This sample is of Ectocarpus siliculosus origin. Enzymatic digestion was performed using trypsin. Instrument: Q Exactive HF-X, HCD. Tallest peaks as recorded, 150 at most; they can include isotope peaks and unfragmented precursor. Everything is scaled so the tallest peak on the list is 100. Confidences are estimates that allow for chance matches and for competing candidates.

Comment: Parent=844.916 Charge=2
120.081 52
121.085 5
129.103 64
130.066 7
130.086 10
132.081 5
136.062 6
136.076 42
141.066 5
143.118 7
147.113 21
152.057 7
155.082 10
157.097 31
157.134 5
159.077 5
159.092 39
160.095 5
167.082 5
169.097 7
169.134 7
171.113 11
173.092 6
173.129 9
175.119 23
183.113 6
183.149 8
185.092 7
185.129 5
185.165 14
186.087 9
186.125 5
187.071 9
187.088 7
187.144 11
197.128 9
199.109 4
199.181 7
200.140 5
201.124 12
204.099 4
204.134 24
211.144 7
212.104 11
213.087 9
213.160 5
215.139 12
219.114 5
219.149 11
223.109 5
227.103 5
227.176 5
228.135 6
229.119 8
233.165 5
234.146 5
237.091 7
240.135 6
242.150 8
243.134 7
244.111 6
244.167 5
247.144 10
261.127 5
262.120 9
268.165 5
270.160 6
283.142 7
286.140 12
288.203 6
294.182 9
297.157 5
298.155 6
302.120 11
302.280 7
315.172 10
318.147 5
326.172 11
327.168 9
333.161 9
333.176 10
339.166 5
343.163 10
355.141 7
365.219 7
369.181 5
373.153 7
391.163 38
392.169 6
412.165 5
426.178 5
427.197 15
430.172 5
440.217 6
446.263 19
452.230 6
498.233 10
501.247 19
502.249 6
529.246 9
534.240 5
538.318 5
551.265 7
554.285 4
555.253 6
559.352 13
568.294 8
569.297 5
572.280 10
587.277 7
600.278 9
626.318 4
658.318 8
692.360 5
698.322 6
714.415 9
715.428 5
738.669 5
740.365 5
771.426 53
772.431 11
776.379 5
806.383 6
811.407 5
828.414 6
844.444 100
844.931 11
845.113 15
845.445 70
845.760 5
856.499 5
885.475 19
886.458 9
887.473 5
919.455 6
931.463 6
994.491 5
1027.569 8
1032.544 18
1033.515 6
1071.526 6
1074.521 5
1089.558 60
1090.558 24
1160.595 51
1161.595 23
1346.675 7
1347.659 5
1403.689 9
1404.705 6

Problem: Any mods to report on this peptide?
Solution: No.

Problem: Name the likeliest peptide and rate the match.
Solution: GVEGWAGFNPDLLEGK
ID confidence: near certain

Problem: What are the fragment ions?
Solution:
  147.113 y1
  204.134 y2
  333.176 y3
  446.263 y4
  559.352 y5
  771.426 y7
  885.475 y8
  1032.544 y9
  1089.558 y10
  1160.595 y11
  1346.675 y12
  1403.689 y13
  157.097 b2
  286.140 b3
  343.163 b4
  529.246 b5
  600.278 b6
  130.086 y1-NH3
  186.125 y2-H2O
  129.103 a2
  501.247 a5
  572.280 a6
  159.077 int(EG-CO)
  185.092 int(PD-CO)
  187.071 int(EG)
  199.181 int(LL-CO)
  201.124 int(VE-CO)
  212.104 int(NP)
  213.087 int(PD)
  215.139 int(LE-CO)
  227.176 int(LL)
  229.119 int(VE)
  243.134 int(LE)
  262.120 int(FN)
  326.172 int(PDL)
  355.141 int(EGW-H2O)
  373.153 int(EGW)
  440.217 int(NPDL)
  568.294 int(PDLLE)
  120.081 immonium F
  159.092 immonium W
  121.085 immonium F isotope
  160.095 immonium W isotope
  502.249 a5 isotope
  569.297 int(PDLLE) isotope
  772.431 y7 isotope
  1090.558 y10 isotope
  1161.595 y11 isotope

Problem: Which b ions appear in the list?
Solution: b2, b3, b4, b5 and b6.

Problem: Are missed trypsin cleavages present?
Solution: No, none.